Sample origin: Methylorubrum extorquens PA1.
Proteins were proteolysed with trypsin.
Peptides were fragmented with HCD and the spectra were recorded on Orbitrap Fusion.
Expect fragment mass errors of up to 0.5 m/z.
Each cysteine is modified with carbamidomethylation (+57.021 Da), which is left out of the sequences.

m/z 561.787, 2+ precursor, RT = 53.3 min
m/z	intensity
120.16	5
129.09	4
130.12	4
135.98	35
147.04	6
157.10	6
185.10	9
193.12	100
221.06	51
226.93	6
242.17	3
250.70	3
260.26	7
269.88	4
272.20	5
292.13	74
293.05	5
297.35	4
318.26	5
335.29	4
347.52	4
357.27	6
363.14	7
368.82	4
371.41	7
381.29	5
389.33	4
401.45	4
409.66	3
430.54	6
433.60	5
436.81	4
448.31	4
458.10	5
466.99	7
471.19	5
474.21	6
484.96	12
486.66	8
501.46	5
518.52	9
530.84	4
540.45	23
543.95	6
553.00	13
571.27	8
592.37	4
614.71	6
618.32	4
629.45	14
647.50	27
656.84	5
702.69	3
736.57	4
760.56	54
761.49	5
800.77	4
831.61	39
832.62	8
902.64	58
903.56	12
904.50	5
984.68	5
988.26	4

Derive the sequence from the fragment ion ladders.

For the precursor at m/z 561.787 in charge state 2+, the neutral mass is 1121.559 Da.

y ladder as read from the C-terminus, with water plus a proton (19.018) as the base:
y2 260.26: +241.24 = possibly K/Q + L/I
y3 389.33: +129.07 = E
y4 518.52: +129.19 = E
y5 647.50: +128.98 = E
y6 760.56: +113.06 = L/I
y7 831.61: +71.05 = A
y8 902.64: +71.03 = A
How far from the last y ion to MH+? 219.93 = possibly G + Y

The b ladder begins at 1.007 (a proton) and is read from the N-terminus:
b2 221.06: +220.05 = possibly G + Y
b3 292.13: +71.07 = A

Combined: [220.05]AALEEE[241.24]. These steps give only the mass of each gap. L = Leu or Ile.

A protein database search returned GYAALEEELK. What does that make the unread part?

Gap 220.05 -> GY (220.085)
Gap 241.24 -> LK (241.179)
The peptide's calculated mass is 1121.560 Da.

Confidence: 99%
Fragment matches: y2 at 260.26 | y3 at 389.33 | y4 at 518.52 | y5 at 647.50 | y6 at 760.56 | y7 at 831.61 | y8 at 902.64 | b2 at 221.06 | b3 at 292.13 | y3-H2O at 371.41 | y4-NH3 at 501.46 | y5-H2O at 629.45 | a2 at 193.12 | a4 at 335.29 | prec-H2O++ at 553.00 | Imm-Y at 135.98 | y6 13C at 761.49 | y7 13C at 832.62 | y8 13C at 903.56